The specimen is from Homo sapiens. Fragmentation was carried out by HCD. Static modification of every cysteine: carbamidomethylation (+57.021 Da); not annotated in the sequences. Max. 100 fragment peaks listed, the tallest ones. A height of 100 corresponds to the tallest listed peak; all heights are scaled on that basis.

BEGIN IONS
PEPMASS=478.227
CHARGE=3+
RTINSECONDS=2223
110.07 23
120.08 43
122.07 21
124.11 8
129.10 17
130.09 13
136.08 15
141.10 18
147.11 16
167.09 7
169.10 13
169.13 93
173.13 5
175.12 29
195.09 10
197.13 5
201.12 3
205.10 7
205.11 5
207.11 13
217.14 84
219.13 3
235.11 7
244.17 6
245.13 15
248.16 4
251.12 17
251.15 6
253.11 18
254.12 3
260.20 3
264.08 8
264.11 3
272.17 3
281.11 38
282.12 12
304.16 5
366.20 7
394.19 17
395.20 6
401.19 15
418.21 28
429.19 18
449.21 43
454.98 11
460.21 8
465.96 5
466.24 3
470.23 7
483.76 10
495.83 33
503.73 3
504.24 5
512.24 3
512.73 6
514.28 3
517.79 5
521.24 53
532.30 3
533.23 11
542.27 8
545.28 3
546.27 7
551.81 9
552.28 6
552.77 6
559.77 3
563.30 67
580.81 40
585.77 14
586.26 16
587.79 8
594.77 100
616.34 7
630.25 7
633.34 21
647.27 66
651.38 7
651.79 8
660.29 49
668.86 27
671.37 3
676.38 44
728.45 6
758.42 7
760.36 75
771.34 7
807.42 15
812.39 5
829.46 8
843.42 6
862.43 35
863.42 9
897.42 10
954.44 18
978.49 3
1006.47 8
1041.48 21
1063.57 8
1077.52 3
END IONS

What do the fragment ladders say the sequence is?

The neutral mass calculated from the precursor m/z 478.227 and charge 3+ is 1431.659 Da.

The y ladder begins at 19.018 (water plus a proton) and is read from the C-terminus:
y1 175.12: +156.10 = R
y2 304.16: +129.04 = E
y3 418.21: +114.05 = N
y4 533.23: +115.02 = D
y5 647.27: +114.04 = N
y6 760.36: +113.09 = L/I
y7 897.42: +137.06 = H
y8 954.44: +57.02 = G
y9 1041.48: +87.04 = S
Beyond the last y ion, up to the whole peptide (MH+): 391.19 = residues not identified by this step

Sequence with mass gaps: <gap 391.19>SGHLNDNER. I and L are not distinguished.

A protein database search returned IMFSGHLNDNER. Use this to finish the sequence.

391.19 = IMF (calculated 391.193)
Its calculated mass is 1431.656 Da, and the precursor gives 1431.659.

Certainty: confident, 99%
Fragment ions: imm. H at 110.07 | imm. F at 120.08 | internal GH-CO at 167.09 | y(1) at 175.12 | internal GH at 195.09 | internal FS-CO at 207.11 | a(2) at 217.14 | internal FS at 235.11 | b(2) at 245.13 | internal HL at 251.15 | internal SGH-H2O at 264.11 | internal SGH at 282.12 | y(2) at 304.16 | y(3) at 418.21 | internal FSGH at 429.19 | y(7)²⁺ at 449.21 | y(9)-H2O²⁺ at 512.24 | y(9)-NH3²⁺ at 512.73 | y(9)²⁺ at 521.24 | y(4) at 533.23 | y(10)-H2O²⁺ at 585.77 | y(10)-NH3²⁺ at 586.26 | y(10)²⁺ at 594.77 | y(5)-NH3 at 630.25 | y(5) at 647.27 | y(11)-NH3²⁺ at 651.79 | y(11)²⁺ at 660.29 | y(6) at 760.36 | y(7) at 897.42 | y(8) at 954.44 | y(9) at 1041.48